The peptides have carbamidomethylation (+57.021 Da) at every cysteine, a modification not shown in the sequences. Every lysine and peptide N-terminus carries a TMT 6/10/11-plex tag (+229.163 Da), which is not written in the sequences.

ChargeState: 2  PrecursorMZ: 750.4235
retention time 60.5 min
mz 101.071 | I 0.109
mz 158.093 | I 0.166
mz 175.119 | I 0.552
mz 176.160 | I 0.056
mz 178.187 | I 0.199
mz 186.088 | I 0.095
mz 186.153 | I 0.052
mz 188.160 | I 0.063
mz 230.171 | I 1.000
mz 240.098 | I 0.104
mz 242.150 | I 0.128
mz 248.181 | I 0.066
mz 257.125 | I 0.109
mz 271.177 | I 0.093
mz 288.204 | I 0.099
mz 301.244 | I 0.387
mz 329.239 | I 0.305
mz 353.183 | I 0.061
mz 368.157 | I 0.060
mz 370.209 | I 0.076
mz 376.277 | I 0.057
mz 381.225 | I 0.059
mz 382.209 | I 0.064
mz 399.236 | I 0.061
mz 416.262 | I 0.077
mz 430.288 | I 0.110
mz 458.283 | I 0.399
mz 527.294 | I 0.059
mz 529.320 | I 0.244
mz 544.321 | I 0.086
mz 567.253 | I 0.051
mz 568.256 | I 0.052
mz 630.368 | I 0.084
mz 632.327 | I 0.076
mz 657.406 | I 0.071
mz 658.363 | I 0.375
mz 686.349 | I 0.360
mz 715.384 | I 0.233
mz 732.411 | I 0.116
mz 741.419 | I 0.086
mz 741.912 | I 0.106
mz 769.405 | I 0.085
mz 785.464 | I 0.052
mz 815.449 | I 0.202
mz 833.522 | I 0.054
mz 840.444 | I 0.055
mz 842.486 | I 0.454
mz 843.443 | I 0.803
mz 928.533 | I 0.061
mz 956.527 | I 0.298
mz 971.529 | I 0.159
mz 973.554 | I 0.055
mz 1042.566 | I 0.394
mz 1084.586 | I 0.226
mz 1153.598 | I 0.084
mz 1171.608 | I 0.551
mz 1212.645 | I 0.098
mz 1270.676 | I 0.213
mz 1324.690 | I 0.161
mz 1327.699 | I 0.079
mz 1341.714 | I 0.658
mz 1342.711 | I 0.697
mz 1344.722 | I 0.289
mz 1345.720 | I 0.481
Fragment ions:
101.071  imm. Q
158.093  y1-NH3
175.119  y1
186.088  internal GQ
230.171  whole tag
242.150  internal QL
257.125  internal QQ
271.177  y2-NH3
288.204  y2
301.244  a1
329.239  b1
370.209  internal QLQ
399.236  y3-NH3
416.262  y3
430.288  a2
458.283  b2
527.294  y4-NH3
529.320  b3
544.321  y4
630.368  a4
657.406  y5
658.363  b4
715.384  b5
741.419  p-H2O^2+
741.912  p-NH3^2+
785.464  y6
815.449  a6
842.486  y7
843.443  b6
928.533  a7
956.527  b7
971.529  y8
1042.566  y9
1084.586  b8
1153.598  y10-H2O
1171.608  y10
1212.645  b9
Likeliest peptide: VEAEGQLQQLR, probability 0.99
Formula: C61[13C]4H111N18[15N]O21; Precursor mass error: +1.2 ppm; Share of listed intensity explained: 66%; Bonds covered: 10 of 10; Species: Homo sapiens; Neutral mass: 1498.832 Da; Stretches of unproven order: none

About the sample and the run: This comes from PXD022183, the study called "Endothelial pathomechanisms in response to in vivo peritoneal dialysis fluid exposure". The biological material was derived from Homo sapiens. Cleaved with trypsin. MS/MS on Q Exactive, fragmentation by HCD.